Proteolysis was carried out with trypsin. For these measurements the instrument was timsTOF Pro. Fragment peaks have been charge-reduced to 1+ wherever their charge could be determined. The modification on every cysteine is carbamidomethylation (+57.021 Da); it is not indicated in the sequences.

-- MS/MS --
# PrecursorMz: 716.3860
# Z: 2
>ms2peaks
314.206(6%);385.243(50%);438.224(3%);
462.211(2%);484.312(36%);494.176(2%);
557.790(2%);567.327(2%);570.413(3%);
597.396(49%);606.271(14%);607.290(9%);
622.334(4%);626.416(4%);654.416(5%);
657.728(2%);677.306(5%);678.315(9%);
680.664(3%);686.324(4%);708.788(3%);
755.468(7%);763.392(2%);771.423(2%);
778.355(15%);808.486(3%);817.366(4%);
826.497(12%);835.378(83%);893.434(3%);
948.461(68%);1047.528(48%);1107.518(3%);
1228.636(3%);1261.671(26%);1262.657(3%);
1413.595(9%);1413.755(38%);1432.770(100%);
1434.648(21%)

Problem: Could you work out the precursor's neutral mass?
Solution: 1430.757 Da. Working: subtract the proton mass 1.00728 from the m/z, then multiply by 2.

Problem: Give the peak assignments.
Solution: 606.271 [y6] | 677.306 [y7 +A] | 778.355 [y8 +T] | 835.378 [y9 +G] | 948.461 [y10 +L] | 1047.528 [y11 +V] | 1261.671 [y12 +K[hydroxyisobutyryl]] | 385.243 [b3 +GLK[hydroxyisobutyryl]] | 484.312 [b4 +V] | 597.396 [b5 +L] | 654.416 [b6 +G] | 755.468 [b7 +T] | 826.497 [b8 +A] | 1228.636 [b12] | 817.366 [y9-H2O] | 622.334 [y12-H2O 2+] | 808.486 [b8-H2O] | 314.206 [int K[hydroxyisobutyryl]V]

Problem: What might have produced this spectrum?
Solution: GLK[hydroxyisobutyryl]VLGTAGSEEGK
How sure: 0.90

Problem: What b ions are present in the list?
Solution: b3, b4, b5, b6, b7, b8 and b12.

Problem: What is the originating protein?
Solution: Quinone oxidoreductase (Cryz, P47199), residues 173 to 186.

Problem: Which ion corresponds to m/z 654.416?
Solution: The signal at m/z 654.416 corresponds to b6, namely the first 6 residues (GLKVLG), charge 1+.

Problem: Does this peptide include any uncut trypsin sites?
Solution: None were missed.